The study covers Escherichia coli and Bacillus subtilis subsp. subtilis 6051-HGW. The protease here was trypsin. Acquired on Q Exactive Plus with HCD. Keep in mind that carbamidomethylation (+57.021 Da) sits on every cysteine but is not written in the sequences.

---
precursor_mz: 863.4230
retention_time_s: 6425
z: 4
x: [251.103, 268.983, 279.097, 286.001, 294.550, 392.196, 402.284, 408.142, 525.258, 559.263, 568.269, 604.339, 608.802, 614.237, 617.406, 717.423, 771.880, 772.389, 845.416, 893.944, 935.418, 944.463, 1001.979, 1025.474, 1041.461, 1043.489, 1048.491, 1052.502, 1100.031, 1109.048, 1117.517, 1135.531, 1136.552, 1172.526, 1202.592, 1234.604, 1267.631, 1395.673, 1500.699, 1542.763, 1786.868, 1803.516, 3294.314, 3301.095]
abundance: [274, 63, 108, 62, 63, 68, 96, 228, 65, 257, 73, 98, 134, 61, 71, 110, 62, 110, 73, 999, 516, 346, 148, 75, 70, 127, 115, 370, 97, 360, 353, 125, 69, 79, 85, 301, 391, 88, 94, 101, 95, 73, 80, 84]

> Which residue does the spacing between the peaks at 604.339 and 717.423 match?
It works out to 113.084, which fits leucine or isoleucine (L/I) (residue mass 113.084).

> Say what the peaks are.
- a2, 251.103
- b2, 279.097
- int PFF, 392.196
- y3, 402.284
- b3, 408.142
- b11-H2O++, 559.263
- b11++, 568.269
- y5, 604.339
- b12-H2O++, 608.802
- y6, 717.423
- y13++, 771.880
- y14++, 845.416
- y15++, 893.944
- b9, 935.418
- y16++, 944.463
- y17++, 1001.979
- y18-H2O++, 1043.489
- b10, 1048.491
- y18++, 1052.502
- y19-H2O++, 1100.031
- y19++, 1109.048
- b11-H2O, 1117.517
- b11, 1135.531
- b12, 1234.604
- y11, 1267.631
- y12, 1395.673
- y13, 1542.763
- y15, 1786.868

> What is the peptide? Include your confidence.
DYEAAKADAISVLTDTPFFQGENSYLSDVKR 99%

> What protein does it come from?
Indole-3-glycerol phosphate synthase (trpC, P03964, Bacillus subtilis), residues 68 to 98.

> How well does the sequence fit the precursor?
Computed m/z 863.4230, giving +0.1 ppm error.